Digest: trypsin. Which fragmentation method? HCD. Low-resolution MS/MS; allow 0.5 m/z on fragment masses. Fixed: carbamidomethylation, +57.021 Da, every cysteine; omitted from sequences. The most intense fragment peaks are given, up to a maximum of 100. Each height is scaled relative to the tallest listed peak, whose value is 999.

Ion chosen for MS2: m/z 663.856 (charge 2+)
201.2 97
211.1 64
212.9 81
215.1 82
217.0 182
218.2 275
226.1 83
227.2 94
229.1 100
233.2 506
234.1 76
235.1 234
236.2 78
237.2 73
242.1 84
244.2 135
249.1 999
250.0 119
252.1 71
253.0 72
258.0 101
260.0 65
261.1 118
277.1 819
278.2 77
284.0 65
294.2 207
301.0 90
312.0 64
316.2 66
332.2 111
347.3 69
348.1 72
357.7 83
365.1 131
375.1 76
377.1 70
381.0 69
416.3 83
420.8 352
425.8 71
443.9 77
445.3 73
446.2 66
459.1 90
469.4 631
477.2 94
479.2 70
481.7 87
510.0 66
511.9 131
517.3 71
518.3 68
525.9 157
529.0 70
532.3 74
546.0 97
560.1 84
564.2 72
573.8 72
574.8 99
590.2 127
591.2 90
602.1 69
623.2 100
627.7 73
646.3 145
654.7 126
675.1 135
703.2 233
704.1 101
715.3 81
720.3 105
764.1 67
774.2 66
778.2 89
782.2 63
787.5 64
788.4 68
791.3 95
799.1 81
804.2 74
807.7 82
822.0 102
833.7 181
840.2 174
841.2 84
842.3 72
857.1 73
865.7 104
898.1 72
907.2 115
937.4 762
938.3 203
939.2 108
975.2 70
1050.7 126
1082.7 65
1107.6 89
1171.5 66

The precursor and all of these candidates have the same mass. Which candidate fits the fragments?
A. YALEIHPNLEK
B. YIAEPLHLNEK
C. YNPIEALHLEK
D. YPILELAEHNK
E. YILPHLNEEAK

E (YILPHLNEEAK).

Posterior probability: 99%
Fragment ions:
y2 218.2
a2 249.1
b2 277.1
y3 347.3
y7^2 420.8
y4-NH3 or a4 459.1
y8^2 469.4
y9^2 525.9
y5 590.2
p-H2O^2 654.7
y6 703.2
y6+i 704.1
y7 840.2
y7+i 841.2
y8 937.4
y8+i 938.3
y9 1050.7